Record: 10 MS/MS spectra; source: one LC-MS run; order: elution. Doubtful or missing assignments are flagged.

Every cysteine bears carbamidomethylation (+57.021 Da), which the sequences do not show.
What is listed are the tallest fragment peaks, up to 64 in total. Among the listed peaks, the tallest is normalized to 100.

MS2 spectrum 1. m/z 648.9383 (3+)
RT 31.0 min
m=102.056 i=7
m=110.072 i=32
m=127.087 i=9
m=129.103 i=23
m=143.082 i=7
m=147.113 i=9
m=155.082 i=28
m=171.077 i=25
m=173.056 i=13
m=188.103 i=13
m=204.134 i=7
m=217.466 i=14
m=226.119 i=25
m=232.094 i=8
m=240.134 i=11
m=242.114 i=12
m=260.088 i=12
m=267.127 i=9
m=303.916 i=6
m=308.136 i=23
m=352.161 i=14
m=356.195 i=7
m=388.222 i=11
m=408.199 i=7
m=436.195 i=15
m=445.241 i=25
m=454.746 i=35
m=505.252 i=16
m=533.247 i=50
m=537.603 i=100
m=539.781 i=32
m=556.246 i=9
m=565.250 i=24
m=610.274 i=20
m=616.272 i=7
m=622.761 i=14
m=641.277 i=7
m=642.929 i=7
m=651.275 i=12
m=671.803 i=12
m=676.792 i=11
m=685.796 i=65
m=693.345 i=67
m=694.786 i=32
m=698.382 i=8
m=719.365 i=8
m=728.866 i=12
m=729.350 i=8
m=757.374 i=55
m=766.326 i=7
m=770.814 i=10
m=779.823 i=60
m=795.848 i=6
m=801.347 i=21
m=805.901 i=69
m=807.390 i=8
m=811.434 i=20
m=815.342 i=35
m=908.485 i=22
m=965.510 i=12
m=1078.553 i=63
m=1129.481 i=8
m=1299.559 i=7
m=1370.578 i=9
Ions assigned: none made
Leading candidate: no peptide assigned

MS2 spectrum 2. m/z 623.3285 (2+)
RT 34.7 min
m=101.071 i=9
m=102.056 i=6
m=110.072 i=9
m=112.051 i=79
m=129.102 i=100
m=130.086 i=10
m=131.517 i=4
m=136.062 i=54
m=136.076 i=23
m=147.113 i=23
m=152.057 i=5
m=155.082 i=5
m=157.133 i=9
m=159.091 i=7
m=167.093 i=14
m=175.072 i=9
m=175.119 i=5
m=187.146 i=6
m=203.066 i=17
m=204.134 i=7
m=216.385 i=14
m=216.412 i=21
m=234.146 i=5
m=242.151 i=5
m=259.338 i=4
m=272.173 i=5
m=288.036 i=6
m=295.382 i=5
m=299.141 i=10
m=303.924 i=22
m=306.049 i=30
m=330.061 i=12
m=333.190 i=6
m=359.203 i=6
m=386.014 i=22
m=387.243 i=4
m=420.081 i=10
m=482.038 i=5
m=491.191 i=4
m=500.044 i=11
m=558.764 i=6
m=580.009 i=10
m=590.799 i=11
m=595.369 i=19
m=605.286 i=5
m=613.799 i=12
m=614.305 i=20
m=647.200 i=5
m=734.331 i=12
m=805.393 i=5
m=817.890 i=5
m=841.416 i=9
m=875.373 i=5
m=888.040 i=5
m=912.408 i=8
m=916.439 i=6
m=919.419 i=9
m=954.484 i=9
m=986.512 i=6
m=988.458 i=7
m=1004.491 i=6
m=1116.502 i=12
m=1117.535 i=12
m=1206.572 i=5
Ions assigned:
147.113 y1 +K
204.134 y2 +G
841.416 y8
954.484 y9 +L
1117.535 y10 +Y
129.102 y1-H2O
130.086 y1-NH3
387.243 b3-H2O
136.076 immonium Y
Leading candidate: KYLTSNTAYGK (fairly confident, 90%)
Intensity explained: 24% | Order not fixed by the main ion series: T4-Y9

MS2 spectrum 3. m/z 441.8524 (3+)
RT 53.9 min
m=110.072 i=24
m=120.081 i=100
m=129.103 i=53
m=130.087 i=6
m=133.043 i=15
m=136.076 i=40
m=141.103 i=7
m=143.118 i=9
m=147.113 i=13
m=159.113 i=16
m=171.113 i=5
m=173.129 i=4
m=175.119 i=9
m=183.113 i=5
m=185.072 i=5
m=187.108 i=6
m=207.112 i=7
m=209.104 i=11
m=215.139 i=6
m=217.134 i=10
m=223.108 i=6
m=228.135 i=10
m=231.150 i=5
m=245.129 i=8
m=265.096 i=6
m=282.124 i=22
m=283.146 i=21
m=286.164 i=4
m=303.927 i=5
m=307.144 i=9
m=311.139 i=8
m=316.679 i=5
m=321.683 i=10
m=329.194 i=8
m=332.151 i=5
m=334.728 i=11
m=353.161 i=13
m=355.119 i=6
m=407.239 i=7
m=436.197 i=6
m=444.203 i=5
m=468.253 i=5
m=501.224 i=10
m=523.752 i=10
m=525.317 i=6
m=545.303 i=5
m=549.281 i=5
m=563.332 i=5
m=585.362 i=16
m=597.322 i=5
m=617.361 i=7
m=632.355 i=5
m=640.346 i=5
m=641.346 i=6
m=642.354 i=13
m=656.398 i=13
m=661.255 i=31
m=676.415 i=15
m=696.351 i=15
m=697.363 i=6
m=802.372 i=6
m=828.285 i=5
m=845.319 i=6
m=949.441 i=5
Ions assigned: none made
Leading candidate: unidentified

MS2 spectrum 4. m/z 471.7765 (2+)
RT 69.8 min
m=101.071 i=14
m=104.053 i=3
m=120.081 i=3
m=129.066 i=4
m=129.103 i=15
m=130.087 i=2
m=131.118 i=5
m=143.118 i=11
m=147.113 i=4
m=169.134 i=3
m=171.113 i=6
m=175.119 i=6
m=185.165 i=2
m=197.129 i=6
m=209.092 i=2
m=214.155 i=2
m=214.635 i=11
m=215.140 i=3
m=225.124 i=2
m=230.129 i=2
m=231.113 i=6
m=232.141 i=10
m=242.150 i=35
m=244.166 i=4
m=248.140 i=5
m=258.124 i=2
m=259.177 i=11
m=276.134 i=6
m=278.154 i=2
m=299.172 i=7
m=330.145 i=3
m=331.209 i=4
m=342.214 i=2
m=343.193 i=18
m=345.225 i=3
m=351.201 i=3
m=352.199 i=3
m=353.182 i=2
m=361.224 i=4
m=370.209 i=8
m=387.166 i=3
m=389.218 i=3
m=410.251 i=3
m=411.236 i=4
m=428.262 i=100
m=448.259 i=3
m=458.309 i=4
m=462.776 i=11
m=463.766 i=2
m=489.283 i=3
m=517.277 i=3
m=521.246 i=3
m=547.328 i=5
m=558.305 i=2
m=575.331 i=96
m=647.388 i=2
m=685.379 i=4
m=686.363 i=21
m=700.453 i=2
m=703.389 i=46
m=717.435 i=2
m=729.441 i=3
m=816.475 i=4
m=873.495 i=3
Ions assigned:
147.113 y1 +K
278.154 y2 +M
448.259 y4 +GL
547.328 y5 +V
717.435 y7 +GI
129.103 y1-H2O
130.087 y1-NH3
209.092 b2-NH3
647.388 b7-H2O
101.071 a1
104.053 immonium M
Leading candidate: QPGIVGLMK (leaning, 80%)

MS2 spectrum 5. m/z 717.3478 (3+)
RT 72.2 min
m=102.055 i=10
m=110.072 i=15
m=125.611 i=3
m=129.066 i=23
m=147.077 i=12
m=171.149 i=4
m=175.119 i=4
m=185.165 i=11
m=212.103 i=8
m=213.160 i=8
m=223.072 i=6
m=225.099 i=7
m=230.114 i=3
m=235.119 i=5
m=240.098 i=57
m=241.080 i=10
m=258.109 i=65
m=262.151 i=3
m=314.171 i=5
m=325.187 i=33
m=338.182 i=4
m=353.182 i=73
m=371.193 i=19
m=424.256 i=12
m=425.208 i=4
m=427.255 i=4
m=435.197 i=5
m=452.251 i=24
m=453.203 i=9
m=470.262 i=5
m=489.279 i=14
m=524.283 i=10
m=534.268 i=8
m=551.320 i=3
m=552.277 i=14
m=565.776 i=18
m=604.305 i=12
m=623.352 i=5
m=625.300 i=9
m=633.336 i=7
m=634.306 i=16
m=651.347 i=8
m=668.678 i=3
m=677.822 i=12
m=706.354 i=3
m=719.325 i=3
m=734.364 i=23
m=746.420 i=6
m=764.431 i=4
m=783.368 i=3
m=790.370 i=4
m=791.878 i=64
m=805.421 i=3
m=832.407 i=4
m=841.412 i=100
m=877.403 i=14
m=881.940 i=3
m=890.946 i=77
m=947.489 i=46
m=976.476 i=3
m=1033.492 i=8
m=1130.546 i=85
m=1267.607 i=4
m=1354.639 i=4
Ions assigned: none made
Leading candidate: not identified

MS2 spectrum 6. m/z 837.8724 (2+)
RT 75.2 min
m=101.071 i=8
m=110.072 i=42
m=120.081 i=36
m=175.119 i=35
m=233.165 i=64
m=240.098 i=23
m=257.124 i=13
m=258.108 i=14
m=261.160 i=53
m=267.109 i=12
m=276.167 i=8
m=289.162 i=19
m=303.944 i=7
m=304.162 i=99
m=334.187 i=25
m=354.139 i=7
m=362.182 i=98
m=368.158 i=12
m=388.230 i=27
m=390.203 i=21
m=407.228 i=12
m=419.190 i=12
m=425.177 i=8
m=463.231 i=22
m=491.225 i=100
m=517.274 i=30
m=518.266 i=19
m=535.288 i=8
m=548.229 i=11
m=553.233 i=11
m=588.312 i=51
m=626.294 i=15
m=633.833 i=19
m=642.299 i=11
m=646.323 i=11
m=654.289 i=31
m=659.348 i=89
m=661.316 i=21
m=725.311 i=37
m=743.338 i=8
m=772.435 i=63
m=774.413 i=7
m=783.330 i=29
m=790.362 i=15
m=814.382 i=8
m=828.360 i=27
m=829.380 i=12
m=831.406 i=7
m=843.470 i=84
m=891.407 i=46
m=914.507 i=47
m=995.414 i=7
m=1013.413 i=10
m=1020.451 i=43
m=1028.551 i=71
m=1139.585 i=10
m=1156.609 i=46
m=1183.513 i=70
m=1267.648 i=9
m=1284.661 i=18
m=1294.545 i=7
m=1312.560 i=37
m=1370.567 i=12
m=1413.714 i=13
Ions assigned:
175.119 y1 +R
304.162 y2 +E
419.190 y3 +D
829.380 b7
828.360 y7-H2O
101.071 immonium Q
Leading candidate: IELQACNQDSPDER (doubtful, 35%)
Probably co-isolated: FLEQQNAALAAEVNR [z=2] - b2 261.160, y2 289.162, y3 388.230, b3 390.203, y4 517.274, y5 588.312, b5 646.323, y6 659.348, y7 772.435, y8 843.470, y9 914.507, y10 1028.551, y11 1156.609, y12 1284.661, y13 1413.714

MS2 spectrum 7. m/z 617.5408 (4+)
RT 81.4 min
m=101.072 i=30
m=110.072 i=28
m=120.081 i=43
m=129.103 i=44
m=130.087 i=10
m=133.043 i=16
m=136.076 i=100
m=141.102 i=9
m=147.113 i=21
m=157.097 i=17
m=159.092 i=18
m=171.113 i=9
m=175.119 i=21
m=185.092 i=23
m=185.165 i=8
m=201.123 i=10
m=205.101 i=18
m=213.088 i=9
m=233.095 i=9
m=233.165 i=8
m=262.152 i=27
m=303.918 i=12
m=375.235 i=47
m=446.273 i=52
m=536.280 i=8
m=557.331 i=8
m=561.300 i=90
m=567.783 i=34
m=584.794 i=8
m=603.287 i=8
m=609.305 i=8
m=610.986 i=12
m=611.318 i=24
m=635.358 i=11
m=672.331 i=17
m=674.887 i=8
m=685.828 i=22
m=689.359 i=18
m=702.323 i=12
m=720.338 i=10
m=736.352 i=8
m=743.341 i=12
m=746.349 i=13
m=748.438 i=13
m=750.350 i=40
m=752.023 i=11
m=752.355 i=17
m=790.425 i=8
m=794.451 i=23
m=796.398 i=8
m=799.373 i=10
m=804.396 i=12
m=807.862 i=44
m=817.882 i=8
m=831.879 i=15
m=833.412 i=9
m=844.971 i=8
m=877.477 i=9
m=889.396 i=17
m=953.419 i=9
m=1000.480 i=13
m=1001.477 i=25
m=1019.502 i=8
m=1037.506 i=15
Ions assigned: none made
Leading candidate: unassigned

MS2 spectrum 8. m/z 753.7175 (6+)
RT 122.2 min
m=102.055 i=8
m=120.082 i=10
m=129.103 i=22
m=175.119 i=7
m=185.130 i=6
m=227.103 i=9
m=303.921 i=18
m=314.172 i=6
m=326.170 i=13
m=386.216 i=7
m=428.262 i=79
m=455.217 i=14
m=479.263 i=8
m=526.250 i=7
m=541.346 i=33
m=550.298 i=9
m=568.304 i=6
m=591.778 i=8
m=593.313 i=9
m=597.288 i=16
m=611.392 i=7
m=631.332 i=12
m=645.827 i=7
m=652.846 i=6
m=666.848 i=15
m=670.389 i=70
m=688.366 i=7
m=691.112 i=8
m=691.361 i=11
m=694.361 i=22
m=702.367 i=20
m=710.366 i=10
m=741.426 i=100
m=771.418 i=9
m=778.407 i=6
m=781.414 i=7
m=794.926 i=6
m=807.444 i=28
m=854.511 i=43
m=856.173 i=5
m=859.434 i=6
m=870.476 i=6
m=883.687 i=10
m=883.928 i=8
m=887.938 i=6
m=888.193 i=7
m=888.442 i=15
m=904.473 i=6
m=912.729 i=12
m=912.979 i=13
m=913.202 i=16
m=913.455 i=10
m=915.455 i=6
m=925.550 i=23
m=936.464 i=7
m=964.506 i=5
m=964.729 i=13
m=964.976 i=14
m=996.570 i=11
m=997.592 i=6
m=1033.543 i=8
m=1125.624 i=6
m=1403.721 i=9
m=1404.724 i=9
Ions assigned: none made
Leading candidate: no reliable match
A peptide near this m/z would explain some peaks: TKFSMVLPEVEAALAEIPGVR [z=3] - y1 175.119, y4 428.262, y5 541.346, y6 670.389, b6 694.361, y7 741.426, b7 807.444, y8 854.511, y9 925.550, b9 1033.543, y11 1125.624, b13 1403.721

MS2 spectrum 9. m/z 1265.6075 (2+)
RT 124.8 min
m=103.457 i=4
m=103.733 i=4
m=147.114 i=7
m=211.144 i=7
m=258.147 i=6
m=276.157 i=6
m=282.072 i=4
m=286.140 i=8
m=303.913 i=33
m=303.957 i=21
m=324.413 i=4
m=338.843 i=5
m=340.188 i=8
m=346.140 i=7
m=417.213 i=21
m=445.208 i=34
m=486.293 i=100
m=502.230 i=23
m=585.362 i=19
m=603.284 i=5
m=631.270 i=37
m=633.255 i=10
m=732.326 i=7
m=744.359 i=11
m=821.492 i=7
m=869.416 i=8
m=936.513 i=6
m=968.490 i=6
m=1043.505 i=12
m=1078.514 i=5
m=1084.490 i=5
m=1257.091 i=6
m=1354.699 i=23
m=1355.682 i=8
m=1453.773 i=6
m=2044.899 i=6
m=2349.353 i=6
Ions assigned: none made
Leading candidate: no confident match

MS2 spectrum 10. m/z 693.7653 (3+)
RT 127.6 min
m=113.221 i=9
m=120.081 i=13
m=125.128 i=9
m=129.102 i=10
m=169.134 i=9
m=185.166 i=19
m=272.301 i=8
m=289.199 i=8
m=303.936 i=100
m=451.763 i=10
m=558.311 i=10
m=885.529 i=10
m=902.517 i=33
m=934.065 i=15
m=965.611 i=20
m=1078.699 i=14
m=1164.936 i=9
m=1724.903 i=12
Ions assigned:
902.517 y8
451.763 y8^2+
934.065 y17^2+
965.611 b9
1078.699 b10 +I
129.102 y1-H2O
185.166 a2
Leading candidate: VLSSIRVPIIVPVMMLAIK (tentative, 60%)

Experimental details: The material is from Mus musculus. The sample: genotype: wild type; health: healthy. The peptides result from digestion with trypsin. The peptide ions were fragmented by HCD; the mass spectrometer was Q Exactive HF-X.